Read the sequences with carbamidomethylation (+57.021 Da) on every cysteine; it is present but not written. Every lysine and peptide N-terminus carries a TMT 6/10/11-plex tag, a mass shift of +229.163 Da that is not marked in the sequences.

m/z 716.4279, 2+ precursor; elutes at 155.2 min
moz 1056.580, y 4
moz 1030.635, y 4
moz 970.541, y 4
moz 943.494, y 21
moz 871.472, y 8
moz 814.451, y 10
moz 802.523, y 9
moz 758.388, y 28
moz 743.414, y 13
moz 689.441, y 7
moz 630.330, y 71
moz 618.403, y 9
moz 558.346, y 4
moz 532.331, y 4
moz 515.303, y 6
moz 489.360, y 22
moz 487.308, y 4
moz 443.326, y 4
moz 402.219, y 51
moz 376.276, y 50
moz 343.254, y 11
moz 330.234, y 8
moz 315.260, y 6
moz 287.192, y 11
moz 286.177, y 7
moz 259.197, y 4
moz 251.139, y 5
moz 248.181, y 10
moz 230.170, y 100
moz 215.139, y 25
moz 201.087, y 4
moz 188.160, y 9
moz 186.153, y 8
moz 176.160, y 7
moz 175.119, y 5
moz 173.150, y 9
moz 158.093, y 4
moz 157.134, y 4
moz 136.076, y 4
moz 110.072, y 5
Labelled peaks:
| m/z | ion |
|---|---|
| 230.170 | cleaved tag |
| 630.330 | b4 |
| 402.219 | b2 |
| 376.276 | y1 |
| 489.360 | y2 |
| 943.494 | b7 |
| 743.414 | b5 |
| 287.192 | b1 |
| 814.451 | b6 |
| 802.523 | y5 |
| 618.403 | y3 |
| 689.441 | y4 |
| 515.303 | b3 |
| 487.308 | a3 |
| 259.197 | a1 |
| 201.087 | int. AE |
| 1030.635 | y7 |
| 1056.580 | b8 |
Assignment: GDLDLAEIK
Probability correct: 0.99
Chemical formula: C58[13C]8H112N12[15N]2O20 | Calculated mass: 1430.8386 Da | Precursor mass error: +1.8 ppm | Matched intensity: 69% | From protein: Actin depolymerizing factor ADF/cofilin (ADF, R1D9G4) | Residues: 124-132 | Species: Emiliania huxleyi | Stretches of unproven order: none

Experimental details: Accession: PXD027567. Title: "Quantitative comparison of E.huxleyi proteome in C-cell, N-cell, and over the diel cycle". The sample analysed here came from Emiliania huxleyi. Protein cleavage by trypsin. Acquisition details: instrument Q Exactive HF, fragmentation HCD.